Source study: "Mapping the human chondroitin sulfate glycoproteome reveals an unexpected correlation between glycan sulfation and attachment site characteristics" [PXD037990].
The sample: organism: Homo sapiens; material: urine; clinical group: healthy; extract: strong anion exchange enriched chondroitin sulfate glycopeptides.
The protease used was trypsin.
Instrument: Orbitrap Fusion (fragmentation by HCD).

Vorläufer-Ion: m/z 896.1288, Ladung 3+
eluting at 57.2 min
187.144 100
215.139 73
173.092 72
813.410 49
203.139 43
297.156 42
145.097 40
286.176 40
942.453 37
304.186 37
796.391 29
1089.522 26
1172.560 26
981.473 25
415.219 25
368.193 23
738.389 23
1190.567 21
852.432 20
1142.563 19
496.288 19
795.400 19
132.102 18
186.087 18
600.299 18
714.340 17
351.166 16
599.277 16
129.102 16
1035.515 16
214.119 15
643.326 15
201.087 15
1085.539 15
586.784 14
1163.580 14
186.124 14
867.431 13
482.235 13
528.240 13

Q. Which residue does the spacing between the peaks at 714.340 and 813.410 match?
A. The spacing of 99.070 matches valine (V), whose residue mass is 99.068.

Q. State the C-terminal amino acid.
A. Leucine or isoleucine, L/I.

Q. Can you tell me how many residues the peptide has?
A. 27 residues.

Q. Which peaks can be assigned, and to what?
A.
y_1 132.10
int(TA-CO) 145.10
int(TA) 173.09
int(GQ) 186.09
int(KG) 186.12
a_2 187.14
int(AE) 201.09
y_2 203.14
int(NV) 214.12
b_2 215.14
b_3 286.18
int(GPAA) 297.16
y_3 304.19
b_4 415.22
b_6 600.30
b_7 714.34
b_8-H2O 795.40
b_8-NH3 796.39
b_8 813.41
b_9 942.45
b_22 2+ 1085.54
b_10 1089.52
b_23 2+ 1142.56
b_11-H2O 1172.56
b_11 1190.57

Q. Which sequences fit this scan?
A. TLAEGQNVEFTIENGAKGPAAANVTAL
Probability: 99%

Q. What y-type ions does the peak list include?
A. y1, y2 and y3.

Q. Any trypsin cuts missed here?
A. 1, namely after K17.

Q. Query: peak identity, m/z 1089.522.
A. Ion: b_10. m/z: 1089.522. Corresponds to the first 10 residues (TLAEGQNVEF), charge 1+.

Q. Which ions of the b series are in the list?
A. b2, b3, b4, b6, b7, b8, b9, b10, b11, b22 and b23.